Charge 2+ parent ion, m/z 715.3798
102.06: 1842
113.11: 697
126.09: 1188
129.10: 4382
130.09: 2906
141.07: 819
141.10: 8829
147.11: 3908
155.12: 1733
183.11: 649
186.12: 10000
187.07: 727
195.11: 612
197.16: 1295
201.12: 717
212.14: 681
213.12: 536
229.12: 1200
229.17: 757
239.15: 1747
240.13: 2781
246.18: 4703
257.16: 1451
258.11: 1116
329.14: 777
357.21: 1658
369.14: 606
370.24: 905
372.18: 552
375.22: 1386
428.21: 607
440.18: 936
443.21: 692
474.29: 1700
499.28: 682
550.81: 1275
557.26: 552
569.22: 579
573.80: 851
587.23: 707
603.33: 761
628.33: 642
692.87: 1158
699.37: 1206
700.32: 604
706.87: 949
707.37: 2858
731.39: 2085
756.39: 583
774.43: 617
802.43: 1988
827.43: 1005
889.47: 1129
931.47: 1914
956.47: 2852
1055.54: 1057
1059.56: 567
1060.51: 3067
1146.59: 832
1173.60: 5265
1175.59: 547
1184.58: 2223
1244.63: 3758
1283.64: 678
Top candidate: K[Carbamidomethyl]ALEEAGAEVEVK, 55% / [Carbamidomethyl]-KALEEAGAEVEVK, 35%
Assignments (best match): 102.06 is E immonium; 129.10 is y1-H2O; 130.09 is y1-NH3; 147.11 is y1; 201.12 is internal EV-CO; 229.12 is internal EV; 229.17 is a2; 239.15 is b2-H2O; 240.13 is b2-NH3; 246.18 is y2; 257.16 is b2; 258.11 is internal EAG; 329.14 is internal EAGA; 357.21 is y3-H2O; 370.24 is b3; 372.18 is internal LEE; 375.22 is y3; 443.21 is internal ALEE; 474.29 is y4; 499.28 is b4; 603.33 is y5; 628.33 is b5; 699.37 is b6; 706.87 is prec-NH3^2; 731.39 is y7; 756.39 is b7; 802.43 is y8; 827.43 is b8; 931.47 is y9; 956.47 is b9; 1055.54 is b10; 1060.51 is y10; 1173.60 is y11; 1184.58 is b11; 1244.63 is y12; 1283.64 is b12

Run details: Recorded for this sample: method: data-dependent acquisition. The proteins had been digested by trypsin. Fragmentation = HCD.